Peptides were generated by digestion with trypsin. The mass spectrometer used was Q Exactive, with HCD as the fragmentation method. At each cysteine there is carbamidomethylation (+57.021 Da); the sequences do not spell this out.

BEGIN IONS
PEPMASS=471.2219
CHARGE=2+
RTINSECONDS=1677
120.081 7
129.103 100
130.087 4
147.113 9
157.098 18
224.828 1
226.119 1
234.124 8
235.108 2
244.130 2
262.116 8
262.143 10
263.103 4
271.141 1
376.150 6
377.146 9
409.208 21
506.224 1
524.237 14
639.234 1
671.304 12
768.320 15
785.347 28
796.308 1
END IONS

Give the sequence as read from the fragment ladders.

The neutral mass of the precursor (m/z 471.2219, 2+) is 940.429 Da.

y series, read from the C-terminus, beginning at water plus a proton (19.018):
y1 147.113: +128.095 = K
y2 262.143: +115.030 = D
y3 409.208: +147.065 = F
y4 524.237: +115.029 = D
y5 671.304: +147.067 = F
y6 785.347: +114.043 = N
Remaining mass between the last y ion and MH+: 156.09 = tentatively R, or G + V, order unknown

Here is the b series, read from the N-terminus and starting from a proton (1.007):
b 157.098: +156.091 = tentatively R, or G + V, order unknown
b 271.141: +114.043 = N

Result: [gap 156.091]NFDFDK, incomplete where a mass is shown.

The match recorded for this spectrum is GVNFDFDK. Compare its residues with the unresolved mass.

GV accounts for the 156.091 gap (calc. 156.090).
Whole peptide: calculated 940.429 Da, measured 940.429.

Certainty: 99%
Peak labels: imm F at 120.081, a(2) at 129.103, y(1)-NH3 at 130.087, y(1) at 147.113, b(2) at 157.098, int FD-CO at 235.108, y(2)-H2O at 244.130, y(2) at 262.143, int FD at 263.103, b(3) at 271.141, int NFD at 377.146, y(3) at 409.208, y(4)-H2O at 506.224, y(4) at 524.237, y(5) at 671.304, y(6)-NH3 at 768.320, y(6) at 785.347